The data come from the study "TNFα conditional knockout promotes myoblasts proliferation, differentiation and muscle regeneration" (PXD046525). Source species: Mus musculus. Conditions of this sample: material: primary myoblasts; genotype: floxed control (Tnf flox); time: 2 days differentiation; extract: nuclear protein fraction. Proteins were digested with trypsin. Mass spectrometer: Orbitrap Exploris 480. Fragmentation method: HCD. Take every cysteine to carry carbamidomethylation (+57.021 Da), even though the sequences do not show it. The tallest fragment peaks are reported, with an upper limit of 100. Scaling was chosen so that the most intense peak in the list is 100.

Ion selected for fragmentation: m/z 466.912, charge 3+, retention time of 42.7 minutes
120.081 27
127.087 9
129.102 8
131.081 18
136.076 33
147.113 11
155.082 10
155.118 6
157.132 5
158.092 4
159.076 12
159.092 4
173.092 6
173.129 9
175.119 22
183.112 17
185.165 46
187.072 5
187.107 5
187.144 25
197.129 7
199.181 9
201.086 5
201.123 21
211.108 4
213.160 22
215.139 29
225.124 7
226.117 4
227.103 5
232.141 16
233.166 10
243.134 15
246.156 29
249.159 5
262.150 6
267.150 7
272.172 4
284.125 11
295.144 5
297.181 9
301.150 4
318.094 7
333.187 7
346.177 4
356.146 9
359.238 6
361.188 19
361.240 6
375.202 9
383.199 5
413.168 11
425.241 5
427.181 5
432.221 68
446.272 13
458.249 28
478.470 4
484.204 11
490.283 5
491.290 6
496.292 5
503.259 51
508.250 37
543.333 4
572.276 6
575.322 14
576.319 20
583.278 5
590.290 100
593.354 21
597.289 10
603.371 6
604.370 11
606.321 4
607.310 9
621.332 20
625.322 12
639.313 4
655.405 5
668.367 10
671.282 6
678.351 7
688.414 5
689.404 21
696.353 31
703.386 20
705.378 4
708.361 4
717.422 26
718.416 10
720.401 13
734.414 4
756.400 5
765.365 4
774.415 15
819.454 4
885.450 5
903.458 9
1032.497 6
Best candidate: LVGPEEALSAGEAR [high, 99%]
Mods: none; Chemical formula: C59H99N17O22; Monoisotopic mass: 1397.7151 Da; Matched intensity: 40%; Backbone bonds with an ion: 11 of 13; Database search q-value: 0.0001; From protein: Multifunctional procollagen lysine hydroxylase and glycosyltransferase LH3 (Plod3, Q9R0E1); Organism: Mus musculus
Fragment matches: 158.092 (y1-17) | 175.119 (y1) | 185.165 (a2) | 213.160 (b2) | 246.156 (y2) | 284.125 (int. GPE) | 356.146 (int. PEE) | 375.202 (y3) | 413.168 (int. GPEE) | 427.181 (int. PEEA) | 432.221 (y4) | 503.259 (y5) | 572.276 (y6-18) | 590.290 (y6) | 607.310 (b6-18) | 625.322 (b6) | 668.367 (a7) | 678.351 (b7-18) | 696.353 (b7) | 703.386 (y7) | 756.400 (y8-18) | 774.415 (y8) | 885.450 (y9-18) | 903.458 (y9) | 1032.497 (y10)